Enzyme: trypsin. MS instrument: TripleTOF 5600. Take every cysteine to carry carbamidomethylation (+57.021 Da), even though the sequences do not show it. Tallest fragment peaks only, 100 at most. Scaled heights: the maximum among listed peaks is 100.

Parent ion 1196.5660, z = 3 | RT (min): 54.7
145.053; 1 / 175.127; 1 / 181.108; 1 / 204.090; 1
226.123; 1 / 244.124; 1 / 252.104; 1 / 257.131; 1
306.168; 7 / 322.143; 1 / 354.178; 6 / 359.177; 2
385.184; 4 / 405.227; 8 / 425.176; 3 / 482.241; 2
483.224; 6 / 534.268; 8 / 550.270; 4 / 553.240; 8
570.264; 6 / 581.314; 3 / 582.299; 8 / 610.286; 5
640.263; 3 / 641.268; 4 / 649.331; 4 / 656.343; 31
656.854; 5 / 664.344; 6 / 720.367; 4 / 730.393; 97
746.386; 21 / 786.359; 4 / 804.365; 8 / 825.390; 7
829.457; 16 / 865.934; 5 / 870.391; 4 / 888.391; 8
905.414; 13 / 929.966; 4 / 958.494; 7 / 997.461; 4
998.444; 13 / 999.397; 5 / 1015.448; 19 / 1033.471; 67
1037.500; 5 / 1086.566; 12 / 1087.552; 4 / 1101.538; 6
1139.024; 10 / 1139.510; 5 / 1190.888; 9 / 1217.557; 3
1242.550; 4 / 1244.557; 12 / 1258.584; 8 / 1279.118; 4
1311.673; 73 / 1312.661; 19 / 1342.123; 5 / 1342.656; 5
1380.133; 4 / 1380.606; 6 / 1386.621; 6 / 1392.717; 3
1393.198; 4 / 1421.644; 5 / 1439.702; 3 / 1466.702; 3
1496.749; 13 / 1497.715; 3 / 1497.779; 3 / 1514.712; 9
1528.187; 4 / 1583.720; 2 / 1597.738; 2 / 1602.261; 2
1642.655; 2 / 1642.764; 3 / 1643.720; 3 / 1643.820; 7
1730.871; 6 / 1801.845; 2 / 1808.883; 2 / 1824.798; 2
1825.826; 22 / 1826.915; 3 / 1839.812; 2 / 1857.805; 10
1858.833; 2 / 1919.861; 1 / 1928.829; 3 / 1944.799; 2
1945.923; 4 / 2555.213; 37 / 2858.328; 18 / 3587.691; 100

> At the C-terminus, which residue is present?
The residue is arginine (R).

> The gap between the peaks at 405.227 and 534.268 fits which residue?
The residue mass of glutamate (E) is 129.043, which matches the gap of 129.041.

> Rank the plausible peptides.
QQQGQSFTQPQQQQSQSFGQPQQQ[+0.9840]VPVEVMR
Confidence: 95%
Competing matches: none

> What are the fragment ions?
354.18: internal QPQ | 385.18: b3 | 405.23: y3 | 425.18: b4-17 | 483.22: internal PQQQ[+0.9840] | 534.27: y4 | 553.24: b5-17 | 570.26: b5 | 640.26: b6-17 | 656.34: y11(2+) | 720.37: y12(2+) | 730.39: y6 | 786.36: b7-18 | 804.37: b7 | 829.46: y7 | 865.93: y15(2+) | 888.39: b8-17 | 905.41: b8 | 929.97: y16(2+) | 958.49: y8 | 1015.45: b9-18 | 1033.47: b9 | 1037.50: y18(2+) | 1086.57: y9 | 1101.54: y19(2+) | 1190.89: parent-17(3+) | 1258.58: b11 | 1311.67: y11 | 1342.12: y23(2+) | 1386.62: b12 | 1496.75: y13 | 1514.71: b13 | 1602.26: y28(2+) | 1642.76: b14 | 1643.82: y14 | 1730.87: y15 | 1839.81: b16-18 | 1945.92: y17 | 2555.21: y22 | 2858.33: b25 | 3587.69: parent